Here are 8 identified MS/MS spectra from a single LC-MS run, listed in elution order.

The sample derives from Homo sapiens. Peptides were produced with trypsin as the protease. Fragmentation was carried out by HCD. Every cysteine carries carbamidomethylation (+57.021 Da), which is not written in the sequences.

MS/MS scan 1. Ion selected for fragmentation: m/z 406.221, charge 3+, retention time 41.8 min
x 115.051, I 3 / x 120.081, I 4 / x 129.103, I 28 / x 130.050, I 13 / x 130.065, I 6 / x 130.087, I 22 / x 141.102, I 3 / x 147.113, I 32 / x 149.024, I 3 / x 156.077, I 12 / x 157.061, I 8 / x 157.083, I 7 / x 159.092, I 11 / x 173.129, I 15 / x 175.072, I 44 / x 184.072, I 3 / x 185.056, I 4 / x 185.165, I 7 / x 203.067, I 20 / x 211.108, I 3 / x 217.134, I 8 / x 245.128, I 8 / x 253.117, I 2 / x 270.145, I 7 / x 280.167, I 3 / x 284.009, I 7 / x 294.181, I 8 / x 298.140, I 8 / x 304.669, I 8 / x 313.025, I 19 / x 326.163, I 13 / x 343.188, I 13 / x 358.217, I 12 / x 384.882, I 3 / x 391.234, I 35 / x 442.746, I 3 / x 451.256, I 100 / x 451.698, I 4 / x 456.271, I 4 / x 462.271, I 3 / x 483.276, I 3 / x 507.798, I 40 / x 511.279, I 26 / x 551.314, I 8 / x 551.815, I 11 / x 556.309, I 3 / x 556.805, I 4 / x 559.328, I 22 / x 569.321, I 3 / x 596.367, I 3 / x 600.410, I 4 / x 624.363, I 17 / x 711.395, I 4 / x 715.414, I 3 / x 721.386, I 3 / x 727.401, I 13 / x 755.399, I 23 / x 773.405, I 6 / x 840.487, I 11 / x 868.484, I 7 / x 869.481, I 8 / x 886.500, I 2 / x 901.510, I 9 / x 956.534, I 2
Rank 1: N[+0.9840]SLWRPAPFK, 0.99
Peaks accounted for:
imm F 120.081
y1-H2O 129.103
y1-NH3 130.087
y1 147.113
imm W 159.092
a2 175.072
b2-H2O 185.056
b2 203.067
int(PF-CO) 217.134
int(PF) 245.128
y5(2+) 280.167
y2 294.181
b3-H2O 298.140
int(WR) 343.188
y6(2+) 358.217
y3 391.234
y7-NH3(2+) 442.746
y7(2+) 451.256
int(LWR) 456.271
y4 462.271
y8(2+) 507.798
int(WRPA) 511.279
y9(2+) 551.314
y9(2+) iso1 551.815
y5 559.328
y7 901.510

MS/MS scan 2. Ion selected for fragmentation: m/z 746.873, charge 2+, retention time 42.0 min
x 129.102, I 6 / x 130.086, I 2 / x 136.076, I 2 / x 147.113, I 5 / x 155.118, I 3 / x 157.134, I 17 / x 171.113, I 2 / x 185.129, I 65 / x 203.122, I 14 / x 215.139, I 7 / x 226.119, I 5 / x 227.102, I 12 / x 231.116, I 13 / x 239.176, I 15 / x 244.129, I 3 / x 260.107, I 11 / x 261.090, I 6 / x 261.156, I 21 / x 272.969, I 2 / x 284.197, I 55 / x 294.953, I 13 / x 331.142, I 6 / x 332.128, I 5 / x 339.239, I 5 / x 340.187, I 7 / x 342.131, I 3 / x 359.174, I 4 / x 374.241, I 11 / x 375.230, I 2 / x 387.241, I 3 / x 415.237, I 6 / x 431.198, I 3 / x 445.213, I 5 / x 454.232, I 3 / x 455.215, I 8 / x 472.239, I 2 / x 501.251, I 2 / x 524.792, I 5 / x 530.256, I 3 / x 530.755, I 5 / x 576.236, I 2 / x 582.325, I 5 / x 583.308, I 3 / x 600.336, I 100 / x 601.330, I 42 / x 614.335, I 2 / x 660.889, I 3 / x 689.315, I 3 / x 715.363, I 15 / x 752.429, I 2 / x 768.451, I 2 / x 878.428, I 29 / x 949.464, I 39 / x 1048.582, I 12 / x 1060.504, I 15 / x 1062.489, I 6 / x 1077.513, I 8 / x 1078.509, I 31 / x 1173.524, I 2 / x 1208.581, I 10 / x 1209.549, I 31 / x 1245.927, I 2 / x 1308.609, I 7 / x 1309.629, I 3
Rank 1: LAVMQ[+0.9840]AYDPEINK, 0.99
Peaks accounted for:
y1-H2O 129.102
y1-NH3 130.086
imm Y 136.076
y1 147.113
a2 157.134
int(AV) 171.113
b2 185.129
int(VM-CO) 203.122
int(PE) 227.102
int(VM) 231.116
y2-NH3 244.129
int(MQ[+0.9840]) 261.090
y2 261.156
b3 284.197
int(MQ[+0.9840]A) 332.128
int(PEI) 340.187
int(DPE) 342.131
y3 374.241
a4 387.241
b4 415.237
int(AVMQ[+0.9840]) 431.198
int(PEIN) 454.232
int(DPEI) 455.215
y9-H2O(2+) 530.755
y5-H2O 582.325
y5-NH3 583.308
y5 600.336
y6 715.363
y7 878.428
y8 949.464
y9-H2O 1060.504
y9 1078.509
y10 1209.549
y11 1308.609

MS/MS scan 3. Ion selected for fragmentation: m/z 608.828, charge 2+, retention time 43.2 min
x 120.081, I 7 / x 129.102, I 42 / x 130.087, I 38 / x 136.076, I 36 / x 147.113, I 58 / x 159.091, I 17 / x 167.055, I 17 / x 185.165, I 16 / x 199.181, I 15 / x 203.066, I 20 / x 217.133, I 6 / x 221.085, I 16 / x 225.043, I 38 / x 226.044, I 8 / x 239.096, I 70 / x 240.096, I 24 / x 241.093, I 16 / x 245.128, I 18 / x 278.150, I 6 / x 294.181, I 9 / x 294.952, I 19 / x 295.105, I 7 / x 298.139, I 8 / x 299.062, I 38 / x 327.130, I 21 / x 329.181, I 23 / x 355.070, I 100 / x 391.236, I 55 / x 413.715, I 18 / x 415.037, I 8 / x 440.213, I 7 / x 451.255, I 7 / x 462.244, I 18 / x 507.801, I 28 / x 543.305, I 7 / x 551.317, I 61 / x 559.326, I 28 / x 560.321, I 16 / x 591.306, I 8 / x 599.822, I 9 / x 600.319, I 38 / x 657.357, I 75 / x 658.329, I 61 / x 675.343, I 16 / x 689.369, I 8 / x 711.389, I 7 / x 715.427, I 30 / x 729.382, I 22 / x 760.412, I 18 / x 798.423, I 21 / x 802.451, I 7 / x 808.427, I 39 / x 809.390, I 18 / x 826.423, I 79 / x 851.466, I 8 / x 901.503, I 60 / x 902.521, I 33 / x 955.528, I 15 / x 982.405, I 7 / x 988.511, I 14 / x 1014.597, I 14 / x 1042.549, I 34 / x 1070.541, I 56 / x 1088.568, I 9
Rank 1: N[+0.9840]SLWRPAPFK, 0.99
Peaks accounted for:
imm F 120.081
y1-H2O 129.102
y1-NH3 130.087
y1 147.113
imm W 159.091
b2 203.066
int(PF-CO) 217.133
int(PF) 245.128
y2 294.181
b3-H2O 298.139
y3 391.236
b7(2+) 413.715
y7(2+) 451.255
b8(2+) 462.244
y8(2+) 507.801
int(SLWR) 543.305
y9(2+) 551.317
y5 559.326
precursor-H2O(2+) 599.822
precursor-NH3(2+) 600.319
b5 658.329
y6 715.427
a7 798.423
b7-NH3 809.390
b7 826.423
y7 901.503
y8 1014.597
a9 1042.549
b9 1070.541

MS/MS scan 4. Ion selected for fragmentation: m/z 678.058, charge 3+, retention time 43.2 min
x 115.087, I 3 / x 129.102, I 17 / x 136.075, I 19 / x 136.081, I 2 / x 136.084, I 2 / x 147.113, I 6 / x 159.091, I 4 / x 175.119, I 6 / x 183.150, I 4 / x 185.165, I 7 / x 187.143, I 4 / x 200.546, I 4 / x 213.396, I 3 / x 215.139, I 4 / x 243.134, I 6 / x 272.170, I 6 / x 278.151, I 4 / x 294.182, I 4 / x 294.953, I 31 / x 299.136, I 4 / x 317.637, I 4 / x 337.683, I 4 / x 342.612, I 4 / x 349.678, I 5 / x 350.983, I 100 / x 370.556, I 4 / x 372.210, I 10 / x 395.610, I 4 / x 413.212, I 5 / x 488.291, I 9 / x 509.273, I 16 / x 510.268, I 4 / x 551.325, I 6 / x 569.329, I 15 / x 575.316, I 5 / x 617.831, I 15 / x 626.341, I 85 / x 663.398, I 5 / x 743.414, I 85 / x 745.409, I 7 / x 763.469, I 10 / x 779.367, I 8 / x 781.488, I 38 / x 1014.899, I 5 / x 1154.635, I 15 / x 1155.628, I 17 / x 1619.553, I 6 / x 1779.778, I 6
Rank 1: VIKETPLPPSNLPASPLMK, 0.90
Peaks accounted for:
y1-H2O 129.102
y1 147.113
a2 185.165
y2 278.151
int(PSN) 299.136
y7(2+) 372.210
y4 488.291
int(PPSNL) 509.273
y5 575.316
y12-NH3(2+) 617.831
y12(2+) 626.341
y7 743.414
b7-H2O 763.469
b7 781.488
y11 1154.635

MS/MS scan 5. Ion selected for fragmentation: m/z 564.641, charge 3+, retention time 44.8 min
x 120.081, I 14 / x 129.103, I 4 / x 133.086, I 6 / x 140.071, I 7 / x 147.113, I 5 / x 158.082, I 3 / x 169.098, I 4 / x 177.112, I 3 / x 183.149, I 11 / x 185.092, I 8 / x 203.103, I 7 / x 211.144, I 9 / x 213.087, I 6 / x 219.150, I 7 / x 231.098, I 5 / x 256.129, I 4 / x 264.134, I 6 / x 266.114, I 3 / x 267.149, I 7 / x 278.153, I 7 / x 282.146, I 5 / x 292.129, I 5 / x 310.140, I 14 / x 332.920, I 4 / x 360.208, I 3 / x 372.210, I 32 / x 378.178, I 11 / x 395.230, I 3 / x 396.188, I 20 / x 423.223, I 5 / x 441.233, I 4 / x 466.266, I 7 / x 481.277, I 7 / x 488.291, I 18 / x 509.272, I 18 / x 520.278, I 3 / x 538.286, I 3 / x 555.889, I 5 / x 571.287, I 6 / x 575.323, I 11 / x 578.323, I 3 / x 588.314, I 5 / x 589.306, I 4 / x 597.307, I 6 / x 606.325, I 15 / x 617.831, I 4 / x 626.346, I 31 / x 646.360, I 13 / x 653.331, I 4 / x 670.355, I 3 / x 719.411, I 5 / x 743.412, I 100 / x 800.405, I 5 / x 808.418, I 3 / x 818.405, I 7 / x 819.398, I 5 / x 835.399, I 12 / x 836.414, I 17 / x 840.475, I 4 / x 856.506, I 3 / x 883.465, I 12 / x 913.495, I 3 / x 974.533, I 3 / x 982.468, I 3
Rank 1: ETPLPPSNLPASPLMK, 0.99
Peaks accounted for:
y1-H2O 129.103
y1 147.113
int(PA) 169.098
int(PL-CO) 183.149
int(PS) 185.092
a2 203.103
int(PL) 211.144
b2-H2O 213.087
b2 231.098
int(PAS) 256.129
int(PPS-H2O) 264.134
y2 278.153
int(PPS) 282.146
b3-H2O 310.140
y7(2+) 372.210
int(LPPS) 395.230
int(PPSN) 396.188
b4-H2O 423.223
b4 441.233
int(PASPL) 466.266
y4 488.291
int(PPSNL) 509.272
b5-H2O 520.278
b5 538.286
y5 575.323
int(PASPLM) 597.307
int(PLPPSN) 606.325
y12-NH3(2+) 617.831
y12(2+) 626.346
y6 646.360
y7 743.412
a8 808.418
b8-H2O 818.405
b8 836.414

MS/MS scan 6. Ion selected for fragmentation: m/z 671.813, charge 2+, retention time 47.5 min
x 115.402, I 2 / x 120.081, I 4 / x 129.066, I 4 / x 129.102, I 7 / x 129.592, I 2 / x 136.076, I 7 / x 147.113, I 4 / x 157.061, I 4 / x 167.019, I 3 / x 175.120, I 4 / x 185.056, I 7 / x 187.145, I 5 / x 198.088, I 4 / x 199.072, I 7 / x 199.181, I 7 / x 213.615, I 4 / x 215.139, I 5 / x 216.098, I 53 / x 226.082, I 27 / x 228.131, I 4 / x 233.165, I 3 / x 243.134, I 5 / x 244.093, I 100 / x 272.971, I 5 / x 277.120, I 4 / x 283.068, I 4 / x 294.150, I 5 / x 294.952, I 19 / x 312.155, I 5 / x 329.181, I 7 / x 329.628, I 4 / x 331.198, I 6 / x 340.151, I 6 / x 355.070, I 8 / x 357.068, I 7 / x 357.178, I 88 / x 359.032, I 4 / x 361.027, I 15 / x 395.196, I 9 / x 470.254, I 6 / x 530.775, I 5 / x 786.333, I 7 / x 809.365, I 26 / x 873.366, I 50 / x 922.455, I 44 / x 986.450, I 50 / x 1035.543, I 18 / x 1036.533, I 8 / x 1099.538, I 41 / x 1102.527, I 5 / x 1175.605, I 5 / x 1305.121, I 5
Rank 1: NEILSDFETM[+15.9949]K, 0.99
Peaks accounted for:
imm F 120.081
y1-H2O 129.102
y1 147.113
int(EI-CO) 215.139
a2 216.098
b2-H2O 226.082
int(EI) 243.134
b2 244.093
y2-NH3 277.120
y2 294.150
a3 329.181
y3-CH4SO 331.198
b3-NH3 340.151
b3 357.178
y3 395.196
y6 786.333
y7-CH4SO 809.365
y7 873.366
y8-CH4SO 922.455
y8 986.450
y9-CH4SO 1035.543
y9 1099.538

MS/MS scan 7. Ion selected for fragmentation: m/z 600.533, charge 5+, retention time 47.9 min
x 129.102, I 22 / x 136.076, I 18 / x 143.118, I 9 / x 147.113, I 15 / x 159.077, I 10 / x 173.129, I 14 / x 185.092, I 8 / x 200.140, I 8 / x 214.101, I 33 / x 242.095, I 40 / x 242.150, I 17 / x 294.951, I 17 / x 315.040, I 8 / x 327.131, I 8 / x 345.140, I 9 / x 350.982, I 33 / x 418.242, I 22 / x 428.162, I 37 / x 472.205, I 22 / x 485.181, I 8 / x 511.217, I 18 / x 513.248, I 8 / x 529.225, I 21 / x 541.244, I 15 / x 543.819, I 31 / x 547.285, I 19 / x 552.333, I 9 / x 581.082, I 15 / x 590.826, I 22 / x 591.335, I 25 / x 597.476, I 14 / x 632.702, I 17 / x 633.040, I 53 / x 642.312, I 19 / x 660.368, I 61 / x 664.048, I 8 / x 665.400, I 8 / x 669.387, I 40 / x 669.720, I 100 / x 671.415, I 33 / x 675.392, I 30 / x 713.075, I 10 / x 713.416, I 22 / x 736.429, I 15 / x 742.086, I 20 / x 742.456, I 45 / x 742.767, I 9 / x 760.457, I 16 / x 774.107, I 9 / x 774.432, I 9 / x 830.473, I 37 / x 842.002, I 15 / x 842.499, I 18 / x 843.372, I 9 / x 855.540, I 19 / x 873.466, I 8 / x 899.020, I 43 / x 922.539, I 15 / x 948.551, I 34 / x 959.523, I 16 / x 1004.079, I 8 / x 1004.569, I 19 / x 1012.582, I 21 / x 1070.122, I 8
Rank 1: ETSATGINSLQVNYSLKGIVEKYNKIK picked at isotope +1, 0.90
Peaks accounted for:
y1-H2O 129.102
imm Y 136.076
y1 147.113
b5-H2O 472.205
b6-H2O 529.225
y16(3+) 632.702
y16(3+) iso1 633.040
b7-H2O 642.312
y5 665.400
y17(3+) 675.392
y18(3+) 713.075
y18(3+) iso1 713.416
y19(3+) 742.086
y13(2+) 760.457
y14(2+) 842.002
y14(2+) iso1 842.499
b9-H2O 843.372
y15(2+) 899.020
y7 922.539
y16(2+) 948.551
y17-NH3(2+) 1004.079
y8-NH3 1004.569
y17(2+) 1012.582

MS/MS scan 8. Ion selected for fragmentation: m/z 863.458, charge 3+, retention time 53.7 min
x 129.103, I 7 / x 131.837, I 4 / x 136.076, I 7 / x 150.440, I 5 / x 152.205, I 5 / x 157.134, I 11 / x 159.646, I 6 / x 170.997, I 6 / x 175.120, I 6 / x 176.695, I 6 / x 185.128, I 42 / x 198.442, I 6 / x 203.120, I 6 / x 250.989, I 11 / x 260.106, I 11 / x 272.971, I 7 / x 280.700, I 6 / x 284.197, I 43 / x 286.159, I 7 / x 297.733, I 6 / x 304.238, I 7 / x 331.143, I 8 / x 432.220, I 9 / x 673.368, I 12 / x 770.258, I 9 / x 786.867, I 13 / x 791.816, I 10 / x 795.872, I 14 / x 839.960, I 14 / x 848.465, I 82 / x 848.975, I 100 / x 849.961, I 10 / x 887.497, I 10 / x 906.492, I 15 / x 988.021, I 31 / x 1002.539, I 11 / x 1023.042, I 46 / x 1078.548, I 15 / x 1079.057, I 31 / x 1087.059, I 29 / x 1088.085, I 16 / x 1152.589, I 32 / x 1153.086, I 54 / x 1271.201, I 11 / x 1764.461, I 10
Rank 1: LAVMQAYDPEINKLNTILQEQR picked at isotope +1, 0.85 or something unlisted, 0.15
Peaks accounted for:
imm Y 136.076
a2 157.134
y1 175.120
b2 185.128
int(MQ) 260.106
b3 284.197
int(MQA) 331.143
y3 432.220
y5 673.368
y14-NH3(2+) 839.960
y14(2+) 848.465
y7 887.497
y17(2+) 1023.042
y18-NH3(2+) 1078.548
y18-NH3(2+) iso1 1079.057
y18(2+) 1087.059
y19(2+) 1152.589
y19(2+) iso1 1153.086